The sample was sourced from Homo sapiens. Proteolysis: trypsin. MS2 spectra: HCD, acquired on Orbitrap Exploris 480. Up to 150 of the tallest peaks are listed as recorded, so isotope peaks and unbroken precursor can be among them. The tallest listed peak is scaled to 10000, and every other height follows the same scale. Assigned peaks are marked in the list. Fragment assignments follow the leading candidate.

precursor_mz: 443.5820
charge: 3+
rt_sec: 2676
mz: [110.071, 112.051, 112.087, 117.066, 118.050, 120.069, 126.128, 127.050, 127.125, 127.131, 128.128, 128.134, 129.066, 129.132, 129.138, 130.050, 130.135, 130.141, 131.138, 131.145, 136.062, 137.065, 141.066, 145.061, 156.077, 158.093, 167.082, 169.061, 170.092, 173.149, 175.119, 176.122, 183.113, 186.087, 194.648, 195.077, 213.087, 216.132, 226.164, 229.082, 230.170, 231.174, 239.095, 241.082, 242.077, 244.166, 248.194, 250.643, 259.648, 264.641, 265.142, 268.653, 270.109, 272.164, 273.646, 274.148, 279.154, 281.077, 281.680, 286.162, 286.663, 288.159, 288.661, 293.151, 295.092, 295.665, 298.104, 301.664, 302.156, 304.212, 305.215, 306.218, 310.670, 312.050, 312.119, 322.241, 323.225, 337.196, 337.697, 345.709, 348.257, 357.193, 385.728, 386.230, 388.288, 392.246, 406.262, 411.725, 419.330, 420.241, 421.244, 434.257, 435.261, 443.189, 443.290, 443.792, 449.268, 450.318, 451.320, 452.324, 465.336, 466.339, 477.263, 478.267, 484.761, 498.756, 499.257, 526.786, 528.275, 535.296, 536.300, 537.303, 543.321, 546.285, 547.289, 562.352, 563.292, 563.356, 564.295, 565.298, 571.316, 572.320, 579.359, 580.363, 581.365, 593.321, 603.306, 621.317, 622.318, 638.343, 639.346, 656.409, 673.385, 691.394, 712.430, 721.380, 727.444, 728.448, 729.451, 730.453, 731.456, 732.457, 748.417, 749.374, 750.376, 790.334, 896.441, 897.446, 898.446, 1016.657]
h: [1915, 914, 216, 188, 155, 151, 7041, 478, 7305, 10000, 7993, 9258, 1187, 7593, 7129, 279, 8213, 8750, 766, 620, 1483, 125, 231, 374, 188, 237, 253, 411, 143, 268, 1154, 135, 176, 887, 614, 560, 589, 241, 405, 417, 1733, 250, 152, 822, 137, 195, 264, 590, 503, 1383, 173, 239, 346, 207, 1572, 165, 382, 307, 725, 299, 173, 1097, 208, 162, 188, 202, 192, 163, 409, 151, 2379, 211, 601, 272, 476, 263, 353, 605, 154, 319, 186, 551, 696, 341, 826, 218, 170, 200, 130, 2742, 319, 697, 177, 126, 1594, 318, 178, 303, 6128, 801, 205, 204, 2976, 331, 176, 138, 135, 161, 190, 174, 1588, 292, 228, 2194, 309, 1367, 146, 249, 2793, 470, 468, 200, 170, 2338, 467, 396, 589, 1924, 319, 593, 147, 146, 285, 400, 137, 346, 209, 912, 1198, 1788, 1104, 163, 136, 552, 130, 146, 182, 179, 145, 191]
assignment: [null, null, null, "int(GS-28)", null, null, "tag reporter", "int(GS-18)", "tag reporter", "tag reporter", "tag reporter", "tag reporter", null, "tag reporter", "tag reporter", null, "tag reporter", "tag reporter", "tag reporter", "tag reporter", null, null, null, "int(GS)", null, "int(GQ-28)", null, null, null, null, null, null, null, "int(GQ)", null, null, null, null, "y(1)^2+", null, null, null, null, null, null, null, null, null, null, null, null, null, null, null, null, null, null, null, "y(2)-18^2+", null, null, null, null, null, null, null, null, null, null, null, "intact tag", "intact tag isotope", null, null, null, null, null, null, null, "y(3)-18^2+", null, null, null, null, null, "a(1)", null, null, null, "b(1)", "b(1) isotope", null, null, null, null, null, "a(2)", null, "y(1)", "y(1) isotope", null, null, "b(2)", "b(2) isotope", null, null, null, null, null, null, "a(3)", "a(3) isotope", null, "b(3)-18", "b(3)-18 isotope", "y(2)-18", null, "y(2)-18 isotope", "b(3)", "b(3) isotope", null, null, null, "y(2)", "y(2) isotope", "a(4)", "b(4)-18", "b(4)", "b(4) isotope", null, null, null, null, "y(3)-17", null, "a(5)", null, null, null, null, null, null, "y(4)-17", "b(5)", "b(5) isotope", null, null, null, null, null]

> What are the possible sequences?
{"[TMTpro]-DGSGQEK[TMTpro]": "99%"}

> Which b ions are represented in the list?
b1, b2, b3, b4 and b5.

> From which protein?
Ras-related protein R-Ras2 (RRAS2, P62070), residues 8 to 14.